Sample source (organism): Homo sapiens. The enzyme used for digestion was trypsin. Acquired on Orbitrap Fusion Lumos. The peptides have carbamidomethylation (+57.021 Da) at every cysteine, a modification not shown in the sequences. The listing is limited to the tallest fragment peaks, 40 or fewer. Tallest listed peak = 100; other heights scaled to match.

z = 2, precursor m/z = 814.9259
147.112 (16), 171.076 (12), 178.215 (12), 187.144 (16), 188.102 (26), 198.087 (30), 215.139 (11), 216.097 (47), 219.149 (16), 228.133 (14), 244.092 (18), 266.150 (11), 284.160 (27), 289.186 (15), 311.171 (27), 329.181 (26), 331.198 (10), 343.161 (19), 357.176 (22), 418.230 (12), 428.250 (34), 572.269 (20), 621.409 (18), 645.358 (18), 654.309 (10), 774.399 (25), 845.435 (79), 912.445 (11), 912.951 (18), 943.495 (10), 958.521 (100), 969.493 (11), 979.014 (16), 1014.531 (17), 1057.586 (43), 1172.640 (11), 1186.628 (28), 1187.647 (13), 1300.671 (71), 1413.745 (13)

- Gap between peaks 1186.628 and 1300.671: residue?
  A residue mass of 114.043, that of asparagine (N), matches the observed gap of 114.043.

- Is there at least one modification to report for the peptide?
  No modification to report.

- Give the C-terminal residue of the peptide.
  Lysine, i.e. K.

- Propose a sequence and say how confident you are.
  NTINEVIAENLEAAK
How sure: high, 99%

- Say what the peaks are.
  147.112 is y1+ | 289.186 is y3+ | 418.230 is y4+ | 645.358 is y6+ | 774.399 is y7+ | 845.435 is y8+ | 958.521 is y9+ | 1057.586 is y10+ | 1186.628 is y11+ | 1300.671 is y12+ | 1413.745 is y13+ | 216.097 is b2+ | 329.181 is b3+ | 572.269 is b5+ | 198.087 is b2-H2O+ | 311.171 is b3-H2O+ | 654.309 is b6-NH3+ | 188.102 is a2+ | 187.144 is int(TI-CO) | 215.139 is int(TI) | 228.133 is int(IN) | 244.092 is int(NE) | 343.161 is int(NEV) | 357.176 is int(INE)

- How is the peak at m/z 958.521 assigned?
  Ion: y9+. m/z: 958.521. Corresponds to the last 9 residues (IAENLEAAK), charge 1+.

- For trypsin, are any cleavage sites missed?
  No missed cleavages.

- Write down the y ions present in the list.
  y1, y3, y4, y6, y7, y8, y9, y10, y11, y12 and y13.

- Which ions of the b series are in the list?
  b2, b3 and b5.